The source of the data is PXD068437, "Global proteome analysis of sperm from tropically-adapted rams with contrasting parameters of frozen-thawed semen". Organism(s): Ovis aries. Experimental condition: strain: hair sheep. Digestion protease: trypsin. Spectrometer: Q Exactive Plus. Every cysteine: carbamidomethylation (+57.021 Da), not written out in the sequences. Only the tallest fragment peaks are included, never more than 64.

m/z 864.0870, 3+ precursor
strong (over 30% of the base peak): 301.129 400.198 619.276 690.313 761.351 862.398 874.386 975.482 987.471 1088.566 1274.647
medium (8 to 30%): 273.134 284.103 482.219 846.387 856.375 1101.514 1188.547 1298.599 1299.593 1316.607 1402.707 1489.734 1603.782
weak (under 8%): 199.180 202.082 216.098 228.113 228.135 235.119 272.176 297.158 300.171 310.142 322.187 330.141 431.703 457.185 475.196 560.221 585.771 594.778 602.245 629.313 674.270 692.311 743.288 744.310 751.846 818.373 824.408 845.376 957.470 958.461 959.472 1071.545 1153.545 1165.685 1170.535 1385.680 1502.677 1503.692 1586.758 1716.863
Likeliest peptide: YHVCGGSLLNSQWLLTAAHCFR
Confidence in the match: high
Alternatives: nothing close
Modified residues: only the fixed ones; Theoretical neutral mass: 2589.2369 Da; Error: +0.9 ppm; Cleavages seen: 16 of 21; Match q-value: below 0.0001; Precursor neutral mass: 2589.239 Da; Residues the ladder does not order: Y1-H2, C4-G6, S7-L8, F21-R22
Peak identities: {"202.082": "internal-NS", "216.098": "internal-SQ", "228.135": "internal-LN", "272.176": "internal-WL-CO", "273.134": "a2", "300.171": "internal-WL", "301.129": "b2", "310.142": "y4 2+", "322.187": "y2", "330.141": "internal-NSQ", "400.198": "b3", "431.703": "y7 2+", "482.219": "y3", "585.771": "b11-H2O 2+", "594.778": "b11 2+", "602.245": "y4-NH3", "619.276": "y4", "629.313": "y10-NH3 2+", "674.270": "b6", "690.313": "y5", "743.288": "b7-H2O", "751.846": "b13 2+", "761.351": "y6", "845.376": "y7-NH3", "846.387": "a8", "856.375": "b8-H2O", "862.398": "y7", "874.386": "b8", "957.470": "y8-H2O", "958.461": "y8-NH3", "959.472": "a9", "975.482": "y8", "987.471": "b9", "1071.545": "y9-NH3", "1088.566": "y9", "1101.514": "b10", "1170.535": "b11-H2O", "1188.547": "b11", "1274.647": "y10", "1298.599": "b12-H2O", "1299.593": "b12-H2O M+1", "1316.607": "b12", "1385.680": "y11-NH3", "1402.707": "y11", "1489.734": "y12", "1502.677": "b13", "1503.692": "b13 M+1", "1586.758": "y13-NH3", "1603.782": "y13", "1716.863": "y14"}